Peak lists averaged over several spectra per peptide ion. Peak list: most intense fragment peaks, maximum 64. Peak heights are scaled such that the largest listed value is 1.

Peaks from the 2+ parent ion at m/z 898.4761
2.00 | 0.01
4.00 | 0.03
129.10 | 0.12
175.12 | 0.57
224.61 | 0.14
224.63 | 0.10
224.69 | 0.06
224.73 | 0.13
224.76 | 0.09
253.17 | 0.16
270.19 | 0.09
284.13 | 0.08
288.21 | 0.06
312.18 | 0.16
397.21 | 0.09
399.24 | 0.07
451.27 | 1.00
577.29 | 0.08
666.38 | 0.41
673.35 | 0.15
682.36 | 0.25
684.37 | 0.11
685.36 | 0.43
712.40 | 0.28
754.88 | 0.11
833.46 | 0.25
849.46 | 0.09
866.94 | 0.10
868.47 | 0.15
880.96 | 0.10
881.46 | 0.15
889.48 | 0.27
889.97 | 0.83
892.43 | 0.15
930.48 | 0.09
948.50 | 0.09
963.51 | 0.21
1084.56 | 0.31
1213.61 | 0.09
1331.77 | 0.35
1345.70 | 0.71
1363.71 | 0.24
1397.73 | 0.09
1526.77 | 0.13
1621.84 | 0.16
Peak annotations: 175.12: y1, 288.21: y2, 451.27: y3, 833.46: y7, 1084.56: y9, 1213.61: y10, 1397.73: y12, 1526.77: y13, 270.19: b2, 399.24: b3, 712.40: b6, 849.46: b7, 963.51: b8, 1345.70: b12, 673.35: b12^2+, 754.88: b13^2+, 1621.84: b14, 930.48: y8-NH3, 253.17: b2-NH3, 889.48: precursor-H2O^2+, 889.97: precursor-NH3^2+
Likeliest peptide: LRELAEHNPLGDYLR
Estimated probability: 99%
Mods: none; Share of listed intensity explained: 61%; Cleavages seen: 9 of 14; Order not fixed by the main ion series: L1-R2, L4-A5, P9-D12

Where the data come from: Organism: Escherichia coli. The peptide ions were fragmented by HCD.